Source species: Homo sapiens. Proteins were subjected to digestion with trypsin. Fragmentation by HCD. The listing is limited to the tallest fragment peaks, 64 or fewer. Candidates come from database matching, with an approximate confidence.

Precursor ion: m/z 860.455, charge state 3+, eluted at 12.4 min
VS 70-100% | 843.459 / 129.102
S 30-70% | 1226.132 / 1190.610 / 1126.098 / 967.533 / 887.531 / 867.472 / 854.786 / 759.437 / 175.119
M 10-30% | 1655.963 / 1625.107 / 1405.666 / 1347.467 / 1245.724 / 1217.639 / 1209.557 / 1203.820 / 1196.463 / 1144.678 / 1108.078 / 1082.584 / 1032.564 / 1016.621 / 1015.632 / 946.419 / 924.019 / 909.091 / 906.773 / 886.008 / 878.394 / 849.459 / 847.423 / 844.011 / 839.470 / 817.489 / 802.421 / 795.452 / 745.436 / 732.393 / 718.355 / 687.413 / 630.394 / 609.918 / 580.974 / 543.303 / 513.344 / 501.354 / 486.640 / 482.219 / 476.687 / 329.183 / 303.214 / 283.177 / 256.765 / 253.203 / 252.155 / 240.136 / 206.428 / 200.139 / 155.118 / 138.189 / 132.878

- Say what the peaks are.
  y1+ 175.119, y2+ 303.214, y4+ 501.354, y5+ 630.394, y6+ 759.437, y7+ 887.531, y8+ 1015.632, y9+ 1144.678, y10+ 1245.724, y11++ 687.413, y13++ 795.452, y15++ 867.472, y16++ 924.019, y17++ 967.533, y19++ 1082.584, y20++ 1126.098, y21++ 1190.610, y22++ 1226.132, b2+ 200.139, b3+ 329.183, b14++ 718.355, y22-NH3++ 1217.639, parent-NH3+++ 854.786

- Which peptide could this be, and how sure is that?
  - KAESTESIGSSEKTEKKEEVVKR | very high, 99%

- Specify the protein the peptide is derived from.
  Regulator of nonsense transcripts 3B (UPF3B, Q9BZI7), residues 406 to 428.

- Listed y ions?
  y1, y2, y4, y5, y6, y7, y8, y9, y10, y11, y13, y15, y16, y17, y19, y20, y21 and y22.

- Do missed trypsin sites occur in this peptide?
  5, C-terminal to K1, K13, K16, K17 and K22.